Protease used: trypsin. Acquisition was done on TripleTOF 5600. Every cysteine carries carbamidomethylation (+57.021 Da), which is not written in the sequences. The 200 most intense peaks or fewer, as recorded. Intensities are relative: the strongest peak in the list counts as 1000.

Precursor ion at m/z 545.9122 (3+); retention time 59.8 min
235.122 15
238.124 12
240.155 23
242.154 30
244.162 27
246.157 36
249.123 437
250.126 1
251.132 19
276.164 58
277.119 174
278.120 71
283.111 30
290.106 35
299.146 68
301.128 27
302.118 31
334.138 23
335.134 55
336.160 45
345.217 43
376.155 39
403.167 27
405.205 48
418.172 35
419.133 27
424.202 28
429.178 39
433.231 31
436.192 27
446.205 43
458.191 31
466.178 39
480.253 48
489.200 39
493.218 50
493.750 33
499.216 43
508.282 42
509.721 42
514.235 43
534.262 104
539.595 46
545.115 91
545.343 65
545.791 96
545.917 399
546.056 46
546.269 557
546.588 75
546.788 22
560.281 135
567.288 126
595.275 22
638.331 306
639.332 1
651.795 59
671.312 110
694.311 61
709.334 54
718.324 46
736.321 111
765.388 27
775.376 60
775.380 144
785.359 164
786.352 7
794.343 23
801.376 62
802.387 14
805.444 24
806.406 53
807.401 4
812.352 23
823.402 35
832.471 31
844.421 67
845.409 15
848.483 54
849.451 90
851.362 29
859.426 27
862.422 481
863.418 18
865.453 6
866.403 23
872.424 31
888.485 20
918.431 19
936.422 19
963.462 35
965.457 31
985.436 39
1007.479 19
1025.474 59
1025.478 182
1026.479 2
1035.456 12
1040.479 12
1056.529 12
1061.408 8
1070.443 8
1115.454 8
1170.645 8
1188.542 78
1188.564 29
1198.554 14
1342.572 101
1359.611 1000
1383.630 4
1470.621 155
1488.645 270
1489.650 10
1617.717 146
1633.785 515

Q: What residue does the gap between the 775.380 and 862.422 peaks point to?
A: The gap comes to 87.042. The residue that fits is serine (S), residue mass 87.032.

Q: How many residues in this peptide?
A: 14 residues in total.

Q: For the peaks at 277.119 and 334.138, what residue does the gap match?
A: Between the peaks lies a gap of 57.019, matching glycine (G), for which the residue mass is 57.021.

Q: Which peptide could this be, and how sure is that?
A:
- FEGNYYSHASSFAR | 99%

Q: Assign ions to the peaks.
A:
m/z 246.16: y2
m/z 249.12: a2
m/z 250.13: a2 13C
m/z 277.12: b2
m/z 278.12: b2 13C
m/z 334.14: b3
m/z 335.13: internal-GNY
m/z 480.25: y4
m/z 567.29: y5
m/z 638.33: y6
m/z 639.33: y6 13C
m/z 651.80: y11^2
m/z 671.31: y12-H2O^2
m/z 736.32: y13-NH3^2
m/z 775.38: y7
m/z 844.42: y8-H2O
m/z 862.42: y8
m/z 863.42: y8 13C
m/z 1007.48: y9-H2O
m/z 1025.48: y9
m/z 1026.48: y9 13C
m/z 1188.54: y10
m/z 1342.57: y12-NH3
m/z 1359.61: y12
m/z 1470.62: y13-H2O
m/z 1488.65: y13
m/z 1489.65: y13 13C

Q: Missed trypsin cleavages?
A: No.

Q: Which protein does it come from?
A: Arginase 2, chloroplastic/mitochondrial (ARGAH2, Q9ZPF5), residues 196 to 209; the same sequence is also encoded elsewhere (other genes: 3).

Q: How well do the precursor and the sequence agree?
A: The calculated value is m/z 545.9111, and the resulting error is +2.1 ppm.